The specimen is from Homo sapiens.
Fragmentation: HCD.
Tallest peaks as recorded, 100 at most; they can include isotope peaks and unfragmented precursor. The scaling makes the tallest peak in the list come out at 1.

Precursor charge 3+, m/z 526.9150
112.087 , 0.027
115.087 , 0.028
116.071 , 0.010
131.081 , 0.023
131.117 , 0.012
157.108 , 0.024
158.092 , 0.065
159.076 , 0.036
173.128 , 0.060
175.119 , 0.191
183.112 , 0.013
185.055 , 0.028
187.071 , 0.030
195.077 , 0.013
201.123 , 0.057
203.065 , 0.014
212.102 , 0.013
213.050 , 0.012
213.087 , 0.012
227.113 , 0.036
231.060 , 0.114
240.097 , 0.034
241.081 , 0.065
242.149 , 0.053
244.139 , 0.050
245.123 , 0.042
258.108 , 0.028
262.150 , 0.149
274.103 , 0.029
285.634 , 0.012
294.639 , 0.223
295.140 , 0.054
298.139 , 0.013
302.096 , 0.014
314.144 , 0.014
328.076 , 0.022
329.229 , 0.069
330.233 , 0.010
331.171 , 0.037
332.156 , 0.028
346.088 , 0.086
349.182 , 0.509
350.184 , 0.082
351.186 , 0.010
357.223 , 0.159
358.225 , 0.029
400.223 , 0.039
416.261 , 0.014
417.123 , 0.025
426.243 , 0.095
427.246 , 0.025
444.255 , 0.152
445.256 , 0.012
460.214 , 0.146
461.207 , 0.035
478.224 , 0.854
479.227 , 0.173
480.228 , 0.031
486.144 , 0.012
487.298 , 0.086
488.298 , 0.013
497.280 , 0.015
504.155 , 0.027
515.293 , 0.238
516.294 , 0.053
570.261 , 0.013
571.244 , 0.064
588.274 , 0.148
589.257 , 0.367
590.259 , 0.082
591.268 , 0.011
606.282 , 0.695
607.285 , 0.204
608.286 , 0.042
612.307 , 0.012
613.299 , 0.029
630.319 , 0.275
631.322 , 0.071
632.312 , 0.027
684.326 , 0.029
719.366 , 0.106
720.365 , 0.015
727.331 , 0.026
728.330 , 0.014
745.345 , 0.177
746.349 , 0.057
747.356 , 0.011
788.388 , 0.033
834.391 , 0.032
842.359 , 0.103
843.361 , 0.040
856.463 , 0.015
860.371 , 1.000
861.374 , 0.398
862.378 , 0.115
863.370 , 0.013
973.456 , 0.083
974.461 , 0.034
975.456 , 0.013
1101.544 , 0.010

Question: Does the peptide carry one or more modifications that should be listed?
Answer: No, none to report.

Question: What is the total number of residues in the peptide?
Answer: 14 residues in total.

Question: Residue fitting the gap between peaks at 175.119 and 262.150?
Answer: The peaks are 87.031 apart, matching serine (S) with residue mass 87.032.

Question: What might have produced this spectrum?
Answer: RSISADDDLQESSR
Conf.: near certain, 99%

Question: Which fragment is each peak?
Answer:
112.087: immonium R-NH3
131.081: int SA-CO
157.108: y1-H2O+
158.092: y1-NH3+
159.076: int SA
173.128: int SI-CO
175.119: y1+
183.112: int SI-H2O
187.071: int AD
201.123: int SI
203.065: int DD-CO
227.113: b2-NH3+
231.060: int DD
240.097: int QE-H2O
242.149: int LQ
244.139: b2+
245.123: y2-NH3+
258.108: int QE
262.150: y2+
274.103: int SAD
294.639: y5-H2O++
295.140: y5-H2O++ M+1
302.096: int ADD
329.229: a3+
330.233: a3+ M+1
331.171: y3-H2O+
332.156: y3-NH3+
346.088: int DDD
349.182: y3+
350.184: y3+ M+1
351.186: y3+ M+2
357.223: b3+
358.225: b3+ M+1
416.261: a4+
417.123: int ADDD
426.243: b4-H2O+
427.246: b4-H2O+ M+1
444.255: b4+
445.256: b4+ M+1
460.214: y4-H2O+
478.224: y4+
479.227: y4+ M+1
480.228: y4+ M+2
487.298: a5+
488.298: a5+ M+1
497.280: b5-H2O+
515.293: b5+
516.294: b5+ M+1
588.274: y5-H2O+
589.257: y5-NH3+
590.259: y5-NH3+ M+1
591.268: y5-NH3+ M+2
606.282: y5+
607.285: y5+ M+1
608.286: y5+ M+2
612.307: b6-H2O+
630.319: b6+
631.322: b6+ M+1
719.366: y6+
720.365: y6+ M+1
727.331: b7-H2O+
728.330: b7-H2O+ M+1
745.345: b7+
746.349: b7+ M+1
747.356: b7+ M+2
834.391: y7+
842.359: b8-H2O+
843.361: b8-H2O+ M+1
860.371: b8+
861.374: b8+ M+1
862.378: b8+ M+2
973.456: b9+
974.461: b9+ M+1
975.456: b9+ M+2

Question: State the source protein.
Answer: Negative elongation factor E (NELFE, P18615), residues 112 to 125.

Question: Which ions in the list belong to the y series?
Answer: y1, y2, y3, y4, y5, y6 and y7.

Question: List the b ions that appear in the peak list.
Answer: b2, b3, b4, b5, b6, b7, b8 and b9.